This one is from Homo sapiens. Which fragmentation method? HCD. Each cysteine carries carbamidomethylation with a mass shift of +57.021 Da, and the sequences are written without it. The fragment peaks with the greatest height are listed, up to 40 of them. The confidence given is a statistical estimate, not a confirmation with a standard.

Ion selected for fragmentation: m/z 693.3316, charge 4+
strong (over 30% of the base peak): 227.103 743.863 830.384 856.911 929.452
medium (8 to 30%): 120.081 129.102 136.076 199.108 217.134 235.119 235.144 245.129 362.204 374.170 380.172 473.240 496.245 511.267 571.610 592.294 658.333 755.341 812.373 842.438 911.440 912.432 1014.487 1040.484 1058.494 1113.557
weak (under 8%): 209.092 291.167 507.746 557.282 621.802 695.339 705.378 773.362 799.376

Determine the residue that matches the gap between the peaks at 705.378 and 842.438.
It works out to 137.060, which fits histidine (H) (residue mass 137.059).

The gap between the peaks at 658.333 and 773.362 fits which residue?
The spacing of 115.029 matches aspartate (D), whose residue mass is 115.027.

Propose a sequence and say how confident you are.
#1 HPYLFDGVEPEPFEVGDHLTEASGK, 0.99

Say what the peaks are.
y14++ at 743.863, b7 at 830.384, y16++ at 856.911, b8 at 929.452, internal-EP at 227.103, internal-EP-CO at 199.108, y16+++ at 571.610, b9 at 1058.494, y10 at 1014.487, y17-H2O++ at 912.432, b4 at 511.267, y14+++ at 496.245, internal-EPF at 374.170, b2 at 235.119, y6 at 592.294, b8-H2O at 911.440, b9-H2O at 1040.484, b7-H2O at 812.373, y8 at 842.438, y11 at 1113.557, imm(F) at 120.081, y4 at 362.204, b3-H2O at 380.172, internal-PF-CO at 217.134, b5 at 658.333, internal-PF at 245.129, y5-H2O at 473.240, y1-H2O at 129.102, imm(Y) at 136.076, b6 at 773.362, y13++ at 695.339, y11++ at 557.282, y10++ at 507.746, y15-H2O++ at 799.376, y3 at 291.167, y7 at 705.378, y12++ at 621.802, internal-EP-H2O at 209.092

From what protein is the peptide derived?
Chromodomain-helicase-DNA-binding protein 1-like (CHD1L, Q86WJ1), residues 324 to 348.